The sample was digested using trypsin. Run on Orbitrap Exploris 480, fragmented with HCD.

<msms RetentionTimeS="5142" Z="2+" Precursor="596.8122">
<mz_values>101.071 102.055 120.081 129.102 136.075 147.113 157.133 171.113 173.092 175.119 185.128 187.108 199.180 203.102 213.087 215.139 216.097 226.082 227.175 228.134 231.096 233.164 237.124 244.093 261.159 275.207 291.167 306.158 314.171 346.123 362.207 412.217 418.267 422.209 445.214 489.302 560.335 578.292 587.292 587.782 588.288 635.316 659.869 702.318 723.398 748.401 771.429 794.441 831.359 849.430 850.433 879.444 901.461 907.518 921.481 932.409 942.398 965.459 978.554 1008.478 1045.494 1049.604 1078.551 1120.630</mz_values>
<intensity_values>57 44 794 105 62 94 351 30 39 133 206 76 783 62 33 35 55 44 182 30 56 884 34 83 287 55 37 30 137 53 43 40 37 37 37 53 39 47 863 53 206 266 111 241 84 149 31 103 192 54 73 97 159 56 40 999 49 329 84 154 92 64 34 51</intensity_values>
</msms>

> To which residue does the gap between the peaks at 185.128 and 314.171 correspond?
Difference 129.043, in line with glutamate (E) (residue mass 129.043).

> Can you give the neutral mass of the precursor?
With 1.00728 as the proton mass, (m/z − 1.00728) × 2 = 1191.610 Da.

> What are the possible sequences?
AIEMLGGVMGSK (high, 90%)

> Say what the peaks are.
  102.055 Imm-E
  129.102 y1-H2O
  147.113 y1
  157.133 a2
  185.128 b2
  291.167 y3
  314.171 b3
  422.209 y4
  445.214 b4
  578.292 y6
  588.288 precursor-NH3 2+
  635.316 y7
  748.401 y8
  879.444 y9
  1008.478 y10
Apparently also in the isolation window: FLTEDPWER [z=2] - y1 175.119, b2 261.159, b3 362.207, y4 587.292, y5 702.318, y6 831.359, y7 932.409, y8 1045.494